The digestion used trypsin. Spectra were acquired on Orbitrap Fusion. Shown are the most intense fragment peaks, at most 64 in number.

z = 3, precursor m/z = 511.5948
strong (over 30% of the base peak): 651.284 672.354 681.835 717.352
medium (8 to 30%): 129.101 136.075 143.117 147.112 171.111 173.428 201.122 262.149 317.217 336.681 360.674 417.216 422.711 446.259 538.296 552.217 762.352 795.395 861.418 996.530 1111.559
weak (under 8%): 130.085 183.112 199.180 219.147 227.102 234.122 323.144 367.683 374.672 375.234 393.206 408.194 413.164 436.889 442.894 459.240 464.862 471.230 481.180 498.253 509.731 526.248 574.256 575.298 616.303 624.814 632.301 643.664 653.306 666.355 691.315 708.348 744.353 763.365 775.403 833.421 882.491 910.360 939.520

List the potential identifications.
VAGGHDGGPLPEEGIK
How sure: 0.99
Could also be: none close

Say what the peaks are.
129.101 [y(1)-H2O], 130.085 [y(1)-NH3], 143.117 [a(2)], 147.112 [y(1)], 171.111 [b(2)], 227.102 [int PE], 317.217 [y(3)], 323.144 [int AGGH], 336.681 [y(6)^2], 374.672 [b(9)^2], 413.164 [int PEEG], 446.259 [y(4)], 526.248 [int PEEGI], 575.298 [y(5)], 616.303 [y(12)-NH3^2], 624.814 [y(12)^2], 651.284 [b(8)], 672.354 [y(6)], 681.835 [y(14)^2], 708.348 [y(15)-H2O^2], 717.352 [y(15)^2], 833.421 [a(10)], 861.418 [b(10)], 882.491 [y(8)], 939.520 [y(9)], 996.530 [y(10)], 1111.559 [y(11)]